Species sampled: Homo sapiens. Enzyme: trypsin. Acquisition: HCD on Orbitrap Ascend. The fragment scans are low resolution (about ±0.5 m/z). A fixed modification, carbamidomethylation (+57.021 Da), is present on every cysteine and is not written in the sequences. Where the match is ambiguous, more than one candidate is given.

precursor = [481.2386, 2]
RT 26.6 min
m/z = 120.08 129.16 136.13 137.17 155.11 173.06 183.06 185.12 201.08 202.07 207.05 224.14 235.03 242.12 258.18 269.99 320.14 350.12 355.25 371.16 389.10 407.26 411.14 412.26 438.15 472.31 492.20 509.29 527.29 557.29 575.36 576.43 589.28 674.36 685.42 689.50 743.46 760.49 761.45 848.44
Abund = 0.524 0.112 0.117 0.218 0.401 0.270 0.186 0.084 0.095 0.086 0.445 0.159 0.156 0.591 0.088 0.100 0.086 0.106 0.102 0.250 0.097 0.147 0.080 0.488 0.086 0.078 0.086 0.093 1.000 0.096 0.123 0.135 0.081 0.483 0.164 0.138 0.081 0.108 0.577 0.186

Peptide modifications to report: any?
Yes, the peptide bears a heavy SILAC label on K9.

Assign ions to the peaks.
y1	155.11
y2	242.12
y3	355.25
y4	412.26
y4(2+)	207.05
y5	527.29
y6	674.36
y7	761.45
b2	201.08
y1-H2O	137.17
y2-H2O	224.14
y5-H2O	509.29
b2-H2O	183.06
b6-H2O	589.28
a2	173.06
parent-H2O(2+)	472.31
Imm-F	120.08

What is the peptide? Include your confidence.
* EASFDGISK[Label:13C(6)15N(2)] | firm

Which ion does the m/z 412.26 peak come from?
The annotation at m/z 412.26 is y4, which stands for the last 4 residues (GISK), charge 1+.